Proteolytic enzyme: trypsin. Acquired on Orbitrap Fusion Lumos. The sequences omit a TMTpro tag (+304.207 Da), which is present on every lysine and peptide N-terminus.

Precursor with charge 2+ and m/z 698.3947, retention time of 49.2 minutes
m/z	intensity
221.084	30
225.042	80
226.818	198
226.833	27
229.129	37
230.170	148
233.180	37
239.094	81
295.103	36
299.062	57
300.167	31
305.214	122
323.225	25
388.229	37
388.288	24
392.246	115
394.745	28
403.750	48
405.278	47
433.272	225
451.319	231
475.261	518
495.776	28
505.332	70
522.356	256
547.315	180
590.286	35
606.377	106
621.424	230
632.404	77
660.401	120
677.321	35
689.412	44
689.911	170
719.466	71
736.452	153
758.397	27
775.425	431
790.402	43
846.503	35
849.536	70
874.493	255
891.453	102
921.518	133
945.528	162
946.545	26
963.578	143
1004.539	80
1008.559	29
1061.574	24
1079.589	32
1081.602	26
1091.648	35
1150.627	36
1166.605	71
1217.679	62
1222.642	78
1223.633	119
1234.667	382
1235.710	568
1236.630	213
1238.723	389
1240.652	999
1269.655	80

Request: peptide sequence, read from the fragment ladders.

Converting the precursor at m/z 698.3947 (2+) to neutral mass gives 1394.775 Da.

y series, C-terminal end first, starting from the mass of water plus a proton (19.018):
y 388.229: +369.211 = an unresolved gap
y 475.261: +87.032 = S
y 590.286: +115.025 = D
y 677.321: +87.035 = S
y 790.402: +113.081 = L/I
y 891.453: +101.051 = T
y 1004.539: +113.086 = L/I
Beyond the last y ion, up to the whole peptide (MH+): 391.24 = S with the terminal +304.21

b series, read from the N-terminus, starting from a proton (1.007):
b1 392.246: +391.239 = S with the terminal +304.21
b2 505.332: +113.086 = L/I
b3 606.377: +101.045 = T
b4 719.466: +113.089 = L/I
b6 921.518: +202.052 = possibly D + S
b7 1008.559: +87.041 = S
b8 1079.589: +71.030 = A
b9 1150.627: +71.038 = A
Spacing between the final b ion and MH+ minus water: 227.14 = possibly A + R, or L/I + N, or Q + V

So far the sequence reads SLTLSDSAA[227.14 Da], with masses in place of the unread parts. L stands for leucine or isoleucine, which have the same mass.

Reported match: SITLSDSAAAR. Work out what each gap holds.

227.14 = AR (calculated 227.138)
The whole peptide comes to 1394.769 Da, against 1394.775 measured.

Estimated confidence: very high, 99%
Annotated peaks:
  475.261 y5
  921.518 b6
  305.214 intact tag
  392.246 b1
  606.377 b3
  891.453 y9
  1004.539 y10
  719.466 b4
  505.332 b2
  790.402 y8
  229.129 y2-NH3
  388.229 y4
  1150.627 b9
  677.321 y7
  590.286 y6
  1079.589 b8
  300.167 y3-NH3
  1008.559 b7
  1061.574 b8-H2O
Looks chimeric with: QNLDVAK, charge 2, m/z 698.43; its peaks: y1 451.319, y2 522.356, b2 547.315, y3 621.424, b3 660.401, y4 736.452, b4 775.425, y5 849.536, b5 874.493, b6 945.528, y6 963.578